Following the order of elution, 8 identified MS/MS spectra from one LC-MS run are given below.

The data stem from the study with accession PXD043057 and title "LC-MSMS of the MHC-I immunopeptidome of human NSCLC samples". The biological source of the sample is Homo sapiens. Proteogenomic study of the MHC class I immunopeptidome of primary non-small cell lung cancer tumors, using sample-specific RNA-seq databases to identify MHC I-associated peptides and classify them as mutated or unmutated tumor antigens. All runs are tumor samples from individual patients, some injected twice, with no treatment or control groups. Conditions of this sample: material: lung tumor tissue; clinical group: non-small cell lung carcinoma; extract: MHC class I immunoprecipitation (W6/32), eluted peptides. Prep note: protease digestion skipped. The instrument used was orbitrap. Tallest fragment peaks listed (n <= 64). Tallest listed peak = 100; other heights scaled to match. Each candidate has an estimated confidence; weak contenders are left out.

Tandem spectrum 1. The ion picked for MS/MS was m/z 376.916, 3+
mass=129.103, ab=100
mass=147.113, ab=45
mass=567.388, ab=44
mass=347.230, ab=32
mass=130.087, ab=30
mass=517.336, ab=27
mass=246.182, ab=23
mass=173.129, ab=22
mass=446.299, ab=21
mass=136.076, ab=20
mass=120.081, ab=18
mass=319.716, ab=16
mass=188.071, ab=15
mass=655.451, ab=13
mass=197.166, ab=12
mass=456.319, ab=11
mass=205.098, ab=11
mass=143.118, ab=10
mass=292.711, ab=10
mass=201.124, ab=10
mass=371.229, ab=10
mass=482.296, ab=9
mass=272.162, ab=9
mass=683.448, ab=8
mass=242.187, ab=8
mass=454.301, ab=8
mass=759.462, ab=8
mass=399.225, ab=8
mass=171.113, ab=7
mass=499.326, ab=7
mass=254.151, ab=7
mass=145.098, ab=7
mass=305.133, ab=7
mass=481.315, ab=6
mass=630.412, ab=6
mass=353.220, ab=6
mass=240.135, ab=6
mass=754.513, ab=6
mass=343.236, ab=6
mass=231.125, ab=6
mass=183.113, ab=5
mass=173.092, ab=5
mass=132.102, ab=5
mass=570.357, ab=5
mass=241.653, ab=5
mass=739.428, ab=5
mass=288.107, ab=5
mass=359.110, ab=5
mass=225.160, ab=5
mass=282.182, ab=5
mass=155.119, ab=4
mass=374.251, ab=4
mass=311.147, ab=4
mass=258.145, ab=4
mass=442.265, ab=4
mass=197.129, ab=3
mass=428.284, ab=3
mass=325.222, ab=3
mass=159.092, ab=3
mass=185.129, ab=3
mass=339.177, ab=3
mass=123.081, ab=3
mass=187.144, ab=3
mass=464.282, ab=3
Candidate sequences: {"KIKEIAVTVK": "confident"}
Bond coverage: 8 of 9
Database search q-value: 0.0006
Order not shown by the fragments: K1-I2
Labelled peaks: {"y1-H2O": 129.103, "y1-NH3": 130.087, "y1": 147.113, "b2-NH3": 225.160, "b4-NH3(2+)": 241.653, "b2": 242.187, "y2": 246.182, "AVT-H2O internal": 254.151, "AVT internal": 272.162, "y3": 347.230, "y7-H2O(2+)": 371.229, "y4-H2O": 428.284, "KEIA internal": 442.265, "y4": 446.299, "b4-H2O": 481.315, "b4-NH3": 482.296, "b4": 499.326, "y5": 517.336, "a6": 655.451, "b6": 683.448, "y7": 759.462}

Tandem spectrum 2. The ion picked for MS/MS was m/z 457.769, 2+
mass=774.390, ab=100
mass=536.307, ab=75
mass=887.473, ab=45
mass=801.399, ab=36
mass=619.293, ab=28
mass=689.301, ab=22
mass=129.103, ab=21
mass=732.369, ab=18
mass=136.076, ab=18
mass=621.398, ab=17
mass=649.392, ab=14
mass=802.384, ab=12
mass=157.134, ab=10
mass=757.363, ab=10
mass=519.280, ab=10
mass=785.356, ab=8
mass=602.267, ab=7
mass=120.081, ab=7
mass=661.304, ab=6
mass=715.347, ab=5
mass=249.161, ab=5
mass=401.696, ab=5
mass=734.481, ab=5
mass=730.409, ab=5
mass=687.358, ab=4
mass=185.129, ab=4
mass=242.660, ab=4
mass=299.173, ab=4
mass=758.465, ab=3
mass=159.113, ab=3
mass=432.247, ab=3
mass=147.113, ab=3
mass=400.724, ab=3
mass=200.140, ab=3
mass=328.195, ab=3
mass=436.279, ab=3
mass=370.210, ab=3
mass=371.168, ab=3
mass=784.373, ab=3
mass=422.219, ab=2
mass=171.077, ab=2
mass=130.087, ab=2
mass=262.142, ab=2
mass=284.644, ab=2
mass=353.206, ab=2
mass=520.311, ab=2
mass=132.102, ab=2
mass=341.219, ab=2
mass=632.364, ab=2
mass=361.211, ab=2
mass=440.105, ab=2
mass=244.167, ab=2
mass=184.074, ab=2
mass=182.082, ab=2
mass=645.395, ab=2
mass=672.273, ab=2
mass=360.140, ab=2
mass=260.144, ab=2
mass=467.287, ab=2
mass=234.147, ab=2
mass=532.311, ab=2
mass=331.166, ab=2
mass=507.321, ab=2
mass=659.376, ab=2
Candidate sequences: {"ALANIAVDK": "probable"}
Bond coverage: 7 of 8
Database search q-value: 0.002
Order not shown by the fragments: A1-L2
Labelled peaks: {"y1-H2O": 129.103, "y1-NH3": 130.087, "y1": 147.113, "a2": 157.134, "b2": 185.129, "y2": 262.142, "y3": 361.211, "b4": 370.210, "y4": 432.247, "y6": 659.376, "y7": 730.409}

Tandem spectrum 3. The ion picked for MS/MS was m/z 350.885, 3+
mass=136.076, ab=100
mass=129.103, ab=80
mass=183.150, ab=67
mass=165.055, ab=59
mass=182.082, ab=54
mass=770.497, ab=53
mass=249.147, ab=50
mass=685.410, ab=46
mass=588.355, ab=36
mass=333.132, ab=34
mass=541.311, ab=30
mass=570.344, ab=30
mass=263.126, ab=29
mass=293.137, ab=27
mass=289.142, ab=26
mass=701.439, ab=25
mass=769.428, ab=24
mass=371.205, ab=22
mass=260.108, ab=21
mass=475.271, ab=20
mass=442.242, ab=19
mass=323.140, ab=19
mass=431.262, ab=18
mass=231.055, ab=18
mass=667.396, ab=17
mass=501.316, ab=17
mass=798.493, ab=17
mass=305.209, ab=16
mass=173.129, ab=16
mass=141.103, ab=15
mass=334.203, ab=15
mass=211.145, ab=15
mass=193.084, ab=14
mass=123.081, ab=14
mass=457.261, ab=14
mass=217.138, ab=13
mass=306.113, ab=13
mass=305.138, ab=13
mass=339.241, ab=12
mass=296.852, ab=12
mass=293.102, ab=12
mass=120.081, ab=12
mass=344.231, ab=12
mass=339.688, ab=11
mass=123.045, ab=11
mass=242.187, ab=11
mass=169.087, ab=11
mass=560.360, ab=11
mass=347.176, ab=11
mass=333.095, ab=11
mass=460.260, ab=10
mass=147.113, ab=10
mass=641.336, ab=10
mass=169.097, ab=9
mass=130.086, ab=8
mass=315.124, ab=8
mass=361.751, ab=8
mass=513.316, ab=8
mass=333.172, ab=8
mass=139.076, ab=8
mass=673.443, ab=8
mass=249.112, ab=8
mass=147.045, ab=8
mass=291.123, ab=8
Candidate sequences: {"RVDAVHLLK": "probable"}
Bond coverage: 5 of 8
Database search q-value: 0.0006
Order not shown by the fragments: R1-D3
Labelled peaks: {"b2-NH3(2+)": 120.081, "y1-H2O": 129.103, "y1-NH3": 130.086, "y1": 147.113, "y2-H2O": 242.187, "y5(2+)": 305.209, "b6(2+)": 339.688, "b3": 371.205, "b4": 442.242, "a5": 513.316, "b5": 541.311}

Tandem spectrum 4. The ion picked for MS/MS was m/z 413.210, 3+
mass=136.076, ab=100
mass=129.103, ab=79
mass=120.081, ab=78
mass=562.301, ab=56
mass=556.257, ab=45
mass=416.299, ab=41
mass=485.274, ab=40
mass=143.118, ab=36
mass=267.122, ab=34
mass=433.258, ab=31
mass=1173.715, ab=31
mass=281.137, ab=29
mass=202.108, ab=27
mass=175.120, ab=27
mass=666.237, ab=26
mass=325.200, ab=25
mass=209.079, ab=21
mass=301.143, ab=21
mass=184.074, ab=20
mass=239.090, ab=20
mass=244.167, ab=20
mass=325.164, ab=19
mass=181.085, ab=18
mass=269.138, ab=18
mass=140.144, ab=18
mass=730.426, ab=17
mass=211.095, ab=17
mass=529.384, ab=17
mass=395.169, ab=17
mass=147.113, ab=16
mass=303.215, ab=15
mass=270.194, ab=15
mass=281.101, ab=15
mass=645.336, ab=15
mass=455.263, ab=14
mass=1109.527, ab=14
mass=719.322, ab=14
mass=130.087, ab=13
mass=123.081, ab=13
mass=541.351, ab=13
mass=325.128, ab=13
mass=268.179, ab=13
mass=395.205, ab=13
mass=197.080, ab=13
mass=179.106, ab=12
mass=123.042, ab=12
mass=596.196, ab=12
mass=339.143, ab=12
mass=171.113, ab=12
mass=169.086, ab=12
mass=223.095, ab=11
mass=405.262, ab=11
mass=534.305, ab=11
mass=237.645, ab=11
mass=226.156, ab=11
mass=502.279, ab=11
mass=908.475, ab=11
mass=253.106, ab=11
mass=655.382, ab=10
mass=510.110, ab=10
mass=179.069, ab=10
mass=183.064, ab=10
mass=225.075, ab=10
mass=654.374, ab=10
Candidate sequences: {"KRFSYSRYM": "probable"}
Bond coverage: 3 of 8
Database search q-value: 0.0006
Order not shown by the fragments: R2-S4, S6-M9
Labelled peaks: {"imm. F": 120.081, "imm. Y": 136.076, "b2-NH3": 268.179, "y6-NH3(2+)": 395.169, "b4-NH3": 502.279, "y4": 556.257, "y5": 719.322, "b7-NH3": 908.475, "y8": 1109.527}

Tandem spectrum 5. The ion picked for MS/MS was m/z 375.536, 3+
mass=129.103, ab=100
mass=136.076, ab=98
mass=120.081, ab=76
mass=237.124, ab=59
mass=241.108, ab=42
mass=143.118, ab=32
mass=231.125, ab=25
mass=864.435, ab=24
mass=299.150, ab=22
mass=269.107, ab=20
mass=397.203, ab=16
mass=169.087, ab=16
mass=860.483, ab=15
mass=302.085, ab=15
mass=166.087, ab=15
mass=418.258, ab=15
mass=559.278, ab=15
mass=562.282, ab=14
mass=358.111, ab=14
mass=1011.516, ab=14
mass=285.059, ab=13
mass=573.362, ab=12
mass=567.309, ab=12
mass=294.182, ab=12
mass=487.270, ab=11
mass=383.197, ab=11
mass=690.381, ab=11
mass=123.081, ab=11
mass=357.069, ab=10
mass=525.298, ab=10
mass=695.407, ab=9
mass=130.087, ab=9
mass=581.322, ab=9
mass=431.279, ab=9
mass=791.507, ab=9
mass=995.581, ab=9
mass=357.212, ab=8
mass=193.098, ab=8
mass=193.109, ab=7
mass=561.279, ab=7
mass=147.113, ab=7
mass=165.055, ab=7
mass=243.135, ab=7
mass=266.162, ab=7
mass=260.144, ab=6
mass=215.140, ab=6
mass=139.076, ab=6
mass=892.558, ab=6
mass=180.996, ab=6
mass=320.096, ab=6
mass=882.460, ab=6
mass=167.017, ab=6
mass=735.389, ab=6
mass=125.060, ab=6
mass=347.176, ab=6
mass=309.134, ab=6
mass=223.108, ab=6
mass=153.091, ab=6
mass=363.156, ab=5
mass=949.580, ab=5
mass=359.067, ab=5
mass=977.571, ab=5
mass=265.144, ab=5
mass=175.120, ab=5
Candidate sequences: {"TYGIKHMKF": "confident"}
Bond coverage: 5 of 8
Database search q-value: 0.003
Order not shown by the fragments: T1-Y2, G3-I4, H6-M7
Labelled peaks: {"imm. F": 120.081, "imm. Y": 136.076, "y1": 166.087, "a2": 237.124, "y2": 294.182, "KHM internal": 397.203, "KHMK internal": 525.298, "y4": 562.282, "y5": 690.381, "y7": 860.483}

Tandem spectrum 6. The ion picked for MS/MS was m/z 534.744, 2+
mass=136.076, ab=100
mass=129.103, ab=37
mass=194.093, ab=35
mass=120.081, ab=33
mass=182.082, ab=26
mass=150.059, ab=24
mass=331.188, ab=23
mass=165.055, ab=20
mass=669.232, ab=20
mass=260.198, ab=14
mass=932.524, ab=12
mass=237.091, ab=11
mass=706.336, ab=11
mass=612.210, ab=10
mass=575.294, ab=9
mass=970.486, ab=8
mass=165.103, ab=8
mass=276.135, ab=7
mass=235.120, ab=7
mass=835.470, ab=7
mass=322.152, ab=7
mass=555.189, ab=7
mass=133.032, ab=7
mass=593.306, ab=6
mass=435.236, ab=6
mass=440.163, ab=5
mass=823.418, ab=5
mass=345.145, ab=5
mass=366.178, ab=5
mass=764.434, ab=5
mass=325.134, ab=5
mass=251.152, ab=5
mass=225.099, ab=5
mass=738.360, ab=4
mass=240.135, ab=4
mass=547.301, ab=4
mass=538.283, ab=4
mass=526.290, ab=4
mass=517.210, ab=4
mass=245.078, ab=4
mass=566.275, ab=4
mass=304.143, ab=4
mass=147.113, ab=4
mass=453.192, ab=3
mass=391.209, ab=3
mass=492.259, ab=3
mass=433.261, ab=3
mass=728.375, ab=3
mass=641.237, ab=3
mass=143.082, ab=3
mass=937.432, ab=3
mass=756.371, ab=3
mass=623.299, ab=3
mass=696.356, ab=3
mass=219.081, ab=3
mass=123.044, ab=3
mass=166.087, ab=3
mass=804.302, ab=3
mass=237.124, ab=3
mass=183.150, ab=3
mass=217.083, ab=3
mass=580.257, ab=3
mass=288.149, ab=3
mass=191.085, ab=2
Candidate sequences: {"MPSHLGTYY": "confident"}
Bond coverage: 5 of 8
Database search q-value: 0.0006
Order not shown by the fragments: M1-H4
Labelled peaks: {"imm. Y": 136.076, "y1": 182.082, "PSH-H2O internal": 304.143, "PSH internal": 322.152, "y2": 345.145, "PSHL internal": 435.236, "b4": 453.192, "PSHLG internal": 492.259, "a5": 538.283, "b5": 566.275, "PSHLGT internal": 593.306, "b6": 623.299, "b7-H2O": 706.336}

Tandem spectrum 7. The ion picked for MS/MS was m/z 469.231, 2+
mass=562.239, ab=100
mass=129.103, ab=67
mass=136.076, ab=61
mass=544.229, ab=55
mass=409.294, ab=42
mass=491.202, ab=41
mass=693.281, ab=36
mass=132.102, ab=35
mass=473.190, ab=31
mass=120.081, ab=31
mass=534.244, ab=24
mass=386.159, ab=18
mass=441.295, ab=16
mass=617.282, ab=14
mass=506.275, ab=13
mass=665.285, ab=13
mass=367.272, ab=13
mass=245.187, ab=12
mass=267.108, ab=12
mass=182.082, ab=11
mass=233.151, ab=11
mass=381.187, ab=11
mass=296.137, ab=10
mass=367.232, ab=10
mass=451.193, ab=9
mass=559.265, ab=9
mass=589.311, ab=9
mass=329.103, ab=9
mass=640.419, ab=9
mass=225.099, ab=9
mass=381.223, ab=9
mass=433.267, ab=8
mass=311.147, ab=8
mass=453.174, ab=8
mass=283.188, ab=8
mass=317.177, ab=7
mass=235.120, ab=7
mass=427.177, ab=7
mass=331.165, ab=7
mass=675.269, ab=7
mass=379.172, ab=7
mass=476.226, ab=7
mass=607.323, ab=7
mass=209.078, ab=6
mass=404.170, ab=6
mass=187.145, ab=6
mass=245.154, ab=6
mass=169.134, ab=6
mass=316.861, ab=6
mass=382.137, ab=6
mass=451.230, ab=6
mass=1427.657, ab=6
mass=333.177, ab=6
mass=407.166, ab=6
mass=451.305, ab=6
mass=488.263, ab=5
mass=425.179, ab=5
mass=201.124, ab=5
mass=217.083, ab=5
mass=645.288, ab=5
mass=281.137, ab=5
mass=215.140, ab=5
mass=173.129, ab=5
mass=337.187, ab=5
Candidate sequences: {"HEHSAMLL": "confident"}
Bond coverage: 6 of 7
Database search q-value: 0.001
Order not shown by the fragments: H1-E2
Labelled peaks: {"y1": 132.102, "y2": 245.187, "b2": 267.108, "HSA internal": 296.137, "b3-H2O": 386.159, "b3": 404.170, "EHSA internal": 425.179, "HSAM internal": 427.177, "b4-H2O": 473.190, "b4": 491.202, "a5": 534.244, "b5-H2O": 544.229, "b5": 562.239, "a6": 665.285, "b6-H2O": 675.269, "b6": 693.281}

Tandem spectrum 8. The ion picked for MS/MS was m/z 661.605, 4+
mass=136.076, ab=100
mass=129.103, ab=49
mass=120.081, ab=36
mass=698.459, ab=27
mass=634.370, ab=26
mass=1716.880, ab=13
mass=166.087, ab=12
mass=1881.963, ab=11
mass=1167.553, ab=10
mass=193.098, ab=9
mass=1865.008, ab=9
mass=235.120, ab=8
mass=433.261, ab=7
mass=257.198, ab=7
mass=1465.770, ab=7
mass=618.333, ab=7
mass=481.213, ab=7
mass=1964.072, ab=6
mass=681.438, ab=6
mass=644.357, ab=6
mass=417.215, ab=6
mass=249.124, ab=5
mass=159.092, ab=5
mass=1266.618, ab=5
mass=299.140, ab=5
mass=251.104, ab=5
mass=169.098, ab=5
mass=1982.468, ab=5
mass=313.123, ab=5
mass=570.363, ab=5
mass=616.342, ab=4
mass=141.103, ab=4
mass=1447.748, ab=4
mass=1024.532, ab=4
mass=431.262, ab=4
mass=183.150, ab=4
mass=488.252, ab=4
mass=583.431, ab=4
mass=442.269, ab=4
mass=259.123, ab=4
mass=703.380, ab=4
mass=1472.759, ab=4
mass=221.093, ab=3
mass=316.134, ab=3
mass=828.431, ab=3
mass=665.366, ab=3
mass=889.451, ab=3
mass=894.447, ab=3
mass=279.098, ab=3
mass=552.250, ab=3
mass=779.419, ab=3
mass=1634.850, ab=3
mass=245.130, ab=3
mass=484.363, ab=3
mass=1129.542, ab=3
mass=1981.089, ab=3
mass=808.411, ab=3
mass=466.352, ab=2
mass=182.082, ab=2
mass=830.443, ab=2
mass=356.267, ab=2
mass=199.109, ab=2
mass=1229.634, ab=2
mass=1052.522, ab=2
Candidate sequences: {"KKKVVDPFSKKDWYDVKAPAM[+15.9949]F": "confident"}
Bond coverage: 11 of 21
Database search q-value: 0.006
Order not shown by the fragments: K3-V4, P7-Y14, P19-A20
Labelled peaks: {"imm. F": 120.081, "b2(2+)": 129.103, "imm. Y": 136.076, "AP-CO internal": 141.103, "imm. W": 159.092, "y1": 166.087, "AP internal": 169.098, "PF internal": 245.130, "y2-CH4SO": 249.124, "YD-CO internal": 251.104, "b2": 257.198, "YD internal": 279.098, "y2": 313.123, "PAM[+15.9949] internal": 316.134, "KKV internal": 356.267, "y4-CH4SO": 417.215, "KVVD internal": 442.269, "b4-H2O": 466.352, "y4": 481.213, "b4": 484.363, "y5-CH4SO": 488.252, "y5": 552.250, "b5": 583.431, "b6-NH3": 681.438, "b6": 698.459, "PFSKKD internal": 703.380, "y7": 779.419, "y8-CH4SO": 830.443, "y8": 894.447, "b15": 1865.008, "y16-CH4SO": 1881.963, "b16": 1964.072}